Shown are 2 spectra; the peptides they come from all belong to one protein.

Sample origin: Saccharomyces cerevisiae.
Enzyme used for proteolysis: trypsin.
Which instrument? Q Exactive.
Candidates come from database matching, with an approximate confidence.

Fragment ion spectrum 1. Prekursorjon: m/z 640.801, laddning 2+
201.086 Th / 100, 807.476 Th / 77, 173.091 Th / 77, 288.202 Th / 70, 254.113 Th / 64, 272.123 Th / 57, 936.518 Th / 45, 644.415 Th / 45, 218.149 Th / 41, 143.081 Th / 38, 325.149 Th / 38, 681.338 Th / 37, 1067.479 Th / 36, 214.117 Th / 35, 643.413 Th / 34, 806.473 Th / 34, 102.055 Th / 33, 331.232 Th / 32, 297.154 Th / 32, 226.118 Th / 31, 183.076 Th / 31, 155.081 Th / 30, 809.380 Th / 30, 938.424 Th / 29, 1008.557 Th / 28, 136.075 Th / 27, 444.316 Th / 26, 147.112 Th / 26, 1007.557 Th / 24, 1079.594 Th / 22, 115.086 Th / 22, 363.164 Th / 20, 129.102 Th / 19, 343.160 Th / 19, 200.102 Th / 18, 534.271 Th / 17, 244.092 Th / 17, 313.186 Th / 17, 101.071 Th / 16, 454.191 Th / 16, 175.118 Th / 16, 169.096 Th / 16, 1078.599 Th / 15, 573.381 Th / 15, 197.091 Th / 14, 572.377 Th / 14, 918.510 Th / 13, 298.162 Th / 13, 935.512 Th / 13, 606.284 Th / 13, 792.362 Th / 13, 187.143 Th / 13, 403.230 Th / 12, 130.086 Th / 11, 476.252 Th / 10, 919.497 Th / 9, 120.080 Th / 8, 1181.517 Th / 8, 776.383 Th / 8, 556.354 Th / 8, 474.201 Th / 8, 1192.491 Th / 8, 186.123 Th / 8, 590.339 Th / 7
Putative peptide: VNEEQFMDLR
Assignment confidence: 99%
Assignments:
101.071	Imm-Q
102.055	Imm-E
120.080	Imm-F
175.118	y1
186.123	a2
197.091	b2-NH3
214.117	b2
288.202	y2
325.149	b3-H2O
343.160	b3
403.230	y3
454.191	b4-H2O
534.271	y4
681.338	y5
792.362	y6-NH3
1067.479	y8
1181.517	y9

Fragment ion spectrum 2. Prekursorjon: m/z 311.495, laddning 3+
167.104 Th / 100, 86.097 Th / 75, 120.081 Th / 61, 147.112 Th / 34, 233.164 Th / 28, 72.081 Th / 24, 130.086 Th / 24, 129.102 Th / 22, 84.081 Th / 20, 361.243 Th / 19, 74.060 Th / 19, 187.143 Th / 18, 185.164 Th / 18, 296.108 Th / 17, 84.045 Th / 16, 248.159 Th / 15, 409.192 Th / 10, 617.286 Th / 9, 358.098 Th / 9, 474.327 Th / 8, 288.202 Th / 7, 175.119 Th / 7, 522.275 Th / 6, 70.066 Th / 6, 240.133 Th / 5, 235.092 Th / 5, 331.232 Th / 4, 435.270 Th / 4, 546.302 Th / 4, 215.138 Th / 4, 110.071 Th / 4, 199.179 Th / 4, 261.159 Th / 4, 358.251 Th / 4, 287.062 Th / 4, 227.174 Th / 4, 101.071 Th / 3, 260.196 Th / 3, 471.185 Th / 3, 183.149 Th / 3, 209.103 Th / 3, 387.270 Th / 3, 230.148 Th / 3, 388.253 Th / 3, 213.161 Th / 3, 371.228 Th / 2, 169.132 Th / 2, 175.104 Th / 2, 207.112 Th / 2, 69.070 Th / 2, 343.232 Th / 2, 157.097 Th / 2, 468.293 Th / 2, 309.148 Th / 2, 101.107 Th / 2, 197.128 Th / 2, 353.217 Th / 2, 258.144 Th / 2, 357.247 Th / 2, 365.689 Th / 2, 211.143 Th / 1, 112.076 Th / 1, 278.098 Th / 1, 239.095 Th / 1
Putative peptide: TTIC(mmts)HALK
Assignment confidence: 99%
Assignments:
74.060	y1^2
84.081	Imm-K-NH3
86.097	Imm-L/I
101.107	Imm-K
110.071	Imm-H
129.102	y1-H2O
130.086	y1-NH3
147.112	y1
260.196	y2
309.148	y5^2
331.232	y3
358.098	internal-C(mmts)HA
365.689	y6^2
468.293	y4
471.185	internal-IC(mmts)HA
617.286	y5

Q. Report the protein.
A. Ribosomal RNA-processing protein 12 (RRP12, Q12754).

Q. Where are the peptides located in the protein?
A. VNEEQFMDLR (464-473), TTICHALK (602-609).

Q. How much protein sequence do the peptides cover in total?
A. 18 of 1228 residues covered (1%).